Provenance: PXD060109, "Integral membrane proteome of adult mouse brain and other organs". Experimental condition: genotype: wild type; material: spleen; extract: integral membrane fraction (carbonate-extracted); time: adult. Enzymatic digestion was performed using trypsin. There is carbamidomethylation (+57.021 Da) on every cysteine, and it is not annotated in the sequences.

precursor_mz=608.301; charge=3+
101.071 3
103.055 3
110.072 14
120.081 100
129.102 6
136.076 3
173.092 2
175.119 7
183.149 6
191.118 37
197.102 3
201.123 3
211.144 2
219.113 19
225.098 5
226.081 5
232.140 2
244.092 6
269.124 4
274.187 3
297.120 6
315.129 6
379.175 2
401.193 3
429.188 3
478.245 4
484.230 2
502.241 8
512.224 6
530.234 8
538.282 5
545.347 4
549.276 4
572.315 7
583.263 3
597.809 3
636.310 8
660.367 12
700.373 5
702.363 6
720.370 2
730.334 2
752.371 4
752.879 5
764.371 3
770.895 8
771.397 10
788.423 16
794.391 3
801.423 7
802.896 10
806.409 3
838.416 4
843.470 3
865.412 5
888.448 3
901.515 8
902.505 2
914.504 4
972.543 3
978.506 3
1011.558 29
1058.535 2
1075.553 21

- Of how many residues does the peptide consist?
  17 residues long.

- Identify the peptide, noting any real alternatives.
  FATGFSHPLTQSAVM[+15.9949]GR
Confidence: near certain, 99%
Also possible: none close

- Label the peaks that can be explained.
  {"175.119": "y1+ +R", "232.140": "y2+ +G", "379.175": "y3+ +M[+15.9949]", "478.245": "y4+ +V", "549.276": "y5+ +A", "636.310": "y6+ +S", "764.371": "y7+ +Q", "865.412": "y8+ +T", "978.506": "y9+ +L", "1075.553": "y10+ +P", "538.282": "y10++", "752.371": "y14++", "802.896": "y15++ +T", "838.416": "y16++ +A", "219.113": "b2+ +FA", "572.315": "y6-CH4SO+", "700.373": "y7-CH4SO+", "801.423": "y8-CH4SO+", "914.504": "y9-CH4SO+", "1011.558": "y10-CH4SO+", "1058.535": "y10-NH3+", "597.809": "y11-H2O++", "720.370": "y14-CH4SO++", "770.895": "y15-CH4SO++", "794.391": "y15-NH3++", "730.334": "b7-H2O+", "191.118": "a2+", "173.092": "int. AT", "183.149": "int. PL-CO", "197.102": "int. SH-CO", "211.144": "int. PL", "225.098": "int. SH", "429.188": "int. GFSH", "101.071": "imm(Q)", "110.072": "imm(H)", "120.081": "imm(F)", "752.879": "y14++ M+1", "771.397": "y15-CH4SO++ M+1"}

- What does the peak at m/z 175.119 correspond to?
  The ion observed at m/z 175.119 is y1+. It represents the last residue (R), charge 1+.

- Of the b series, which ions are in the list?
  b2.